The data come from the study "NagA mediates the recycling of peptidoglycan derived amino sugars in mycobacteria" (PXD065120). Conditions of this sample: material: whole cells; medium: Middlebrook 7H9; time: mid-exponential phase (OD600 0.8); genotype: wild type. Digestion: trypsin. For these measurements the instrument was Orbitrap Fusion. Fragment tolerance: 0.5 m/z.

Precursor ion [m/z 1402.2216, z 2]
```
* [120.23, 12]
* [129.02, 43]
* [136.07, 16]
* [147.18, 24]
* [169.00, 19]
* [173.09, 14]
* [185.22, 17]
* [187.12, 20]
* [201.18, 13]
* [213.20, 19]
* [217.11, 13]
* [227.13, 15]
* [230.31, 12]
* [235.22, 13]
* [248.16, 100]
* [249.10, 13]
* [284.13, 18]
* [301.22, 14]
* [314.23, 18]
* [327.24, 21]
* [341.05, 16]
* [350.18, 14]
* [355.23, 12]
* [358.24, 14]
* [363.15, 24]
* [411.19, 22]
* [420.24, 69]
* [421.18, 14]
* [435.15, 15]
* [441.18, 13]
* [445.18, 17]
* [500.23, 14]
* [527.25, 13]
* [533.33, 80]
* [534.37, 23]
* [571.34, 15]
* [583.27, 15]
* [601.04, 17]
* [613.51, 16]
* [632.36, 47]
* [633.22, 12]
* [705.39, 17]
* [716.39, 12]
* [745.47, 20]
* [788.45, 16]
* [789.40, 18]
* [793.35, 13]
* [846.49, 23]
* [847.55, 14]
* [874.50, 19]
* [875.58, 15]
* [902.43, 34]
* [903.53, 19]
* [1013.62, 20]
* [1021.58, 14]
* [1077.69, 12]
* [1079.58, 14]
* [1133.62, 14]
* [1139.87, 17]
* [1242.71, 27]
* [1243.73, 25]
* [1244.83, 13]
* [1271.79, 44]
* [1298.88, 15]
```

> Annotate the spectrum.
ion	m/z
y_1+ +K	147.18
y_2+ +T	248.16
y_3+ +D	363.15
y_4+ +G	420.24
y_5+ +I	533.33
y_6+ +V	632.36
y_7+ +I	745.47
y_8+ +T	846.49
y_11+ +GDD	1133.62
b_3+ +FDS	350.18
b_7+	789.40
b_8+ +L	902.43
b_11+ +PQD	1242.71
y_1-H2O+	129.02
b_4-H2O+	445.18
a_4+	435.15
a_8+	874.50
y_4+ 13C	421.18
y_5+ 13C	534.37
y_8+ 13C	847.55
b_8+ 13C	903.53
b_11+ 13C	1243.73

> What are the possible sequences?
{"FDSILGRLPQDVSLEGDDTIVIGDTK": "near certain, 99%"}

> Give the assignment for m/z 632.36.
At m/z 632.36 the ion is y_6+, which denotes the last 6 residues (VIGDTK), charge 1+.

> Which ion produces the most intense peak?
Identity of m/z 248.16: y_2+ - the last 2 residues (TK), charge 1+.